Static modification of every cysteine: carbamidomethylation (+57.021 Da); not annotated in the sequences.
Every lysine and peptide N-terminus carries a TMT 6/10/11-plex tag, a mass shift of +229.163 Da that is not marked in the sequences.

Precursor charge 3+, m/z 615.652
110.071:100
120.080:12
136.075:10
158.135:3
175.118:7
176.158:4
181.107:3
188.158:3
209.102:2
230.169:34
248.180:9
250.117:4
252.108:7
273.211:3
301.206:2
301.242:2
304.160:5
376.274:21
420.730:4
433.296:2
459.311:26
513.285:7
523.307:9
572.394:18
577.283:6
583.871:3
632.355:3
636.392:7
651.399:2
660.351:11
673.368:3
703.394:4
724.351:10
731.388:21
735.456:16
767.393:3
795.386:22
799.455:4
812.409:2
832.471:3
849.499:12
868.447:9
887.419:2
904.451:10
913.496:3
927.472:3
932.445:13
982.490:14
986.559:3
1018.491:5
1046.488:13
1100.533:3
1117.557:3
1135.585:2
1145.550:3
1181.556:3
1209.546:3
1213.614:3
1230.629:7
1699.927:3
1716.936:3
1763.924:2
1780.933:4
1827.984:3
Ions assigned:
| m/z | ion |
|---|---|
| 376.274 | y1 +K |
| 523.307 | y2 +M(ox) |
| 636.392 | y3 +L |
| 799.455 | y4 +Y |
| 913.496 | y5 +N |
| 301.206 | b1 +A |
| 577.283 | b3 +M(ox)E |
| 724.351 | b4 +F |
| 795.386 | b5 +A |
| 932.445 | b6 +H |
| 1046.488 | b7 +N |
| 1209.546 | b8 +Y |
| 459.311 | y2-CH4SO |
| 572.394 | y3-CH4SO |
| 735.456 | y4-CH4SO |
| 849.499 | y5-CH4SO |
| 986.559 | y6-CH4SO |
| 513.285 | b3-CH4SO |
| 660.351 | b4-CH4SO |
| 731.388 | b5-CH4SO |
| 868.447 | b6-CH4SO |
| 982.490 | b7-CH4SO |
| 1145.550 | b8-CH4SO |
| 273.211 | a1 |
| 767.393 | a5 |
| 904.451 | a6 |
| 1018.491 | a7 |
| 1181.556 | a8 |
| 181.107 | int(AH-CO) |
| 209.102 | int(AH) |
| 252.108 | int(HN) |
| 110.071 | imm H |
| 120.080 | imm F |
| 136.075 | imm Y |
| 230.169 | tag ion |
Proposed sequence: AM(ox)EFAHNYLM(ox)K, 99%
PTMs: oxidation on M2 and oxidation on M10
Elemental formula: C77[13C]8H131N17[15N]2O22S2
Matched intensity: 81%
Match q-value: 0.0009
Organism: Nematostella vectensis
Observed mass: 1843.934 Da
Order not fixed by the main ion series: M2-E3

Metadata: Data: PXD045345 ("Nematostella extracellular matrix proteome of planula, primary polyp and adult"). The sample was prepared from Nematostella vectensis. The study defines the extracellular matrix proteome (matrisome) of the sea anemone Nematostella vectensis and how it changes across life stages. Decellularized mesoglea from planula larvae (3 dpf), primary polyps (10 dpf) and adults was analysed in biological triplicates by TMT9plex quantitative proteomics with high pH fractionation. Experimental condition: material: decellularized mesoglea (extracellular matrix). The digesting enzyme was trypsin. Acquisition was done on Q Exactive.